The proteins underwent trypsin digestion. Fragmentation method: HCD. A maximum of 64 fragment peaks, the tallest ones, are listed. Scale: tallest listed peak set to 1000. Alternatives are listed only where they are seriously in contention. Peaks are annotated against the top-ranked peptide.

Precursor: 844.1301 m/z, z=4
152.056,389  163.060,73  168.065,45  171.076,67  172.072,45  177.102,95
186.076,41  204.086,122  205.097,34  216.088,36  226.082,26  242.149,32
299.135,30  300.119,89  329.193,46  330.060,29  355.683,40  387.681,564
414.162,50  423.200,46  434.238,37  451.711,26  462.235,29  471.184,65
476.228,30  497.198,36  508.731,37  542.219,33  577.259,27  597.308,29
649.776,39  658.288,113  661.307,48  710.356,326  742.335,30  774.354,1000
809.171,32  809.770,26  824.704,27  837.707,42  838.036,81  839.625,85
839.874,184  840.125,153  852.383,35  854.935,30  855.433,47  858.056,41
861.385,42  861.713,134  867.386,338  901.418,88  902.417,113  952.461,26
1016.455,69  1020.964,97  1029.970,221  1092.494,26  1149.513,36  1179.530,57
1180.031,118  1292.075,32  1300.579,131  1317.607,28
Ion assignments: no ion series assigned
Possible identities: unassigned
Observed mass: 3372.491 Da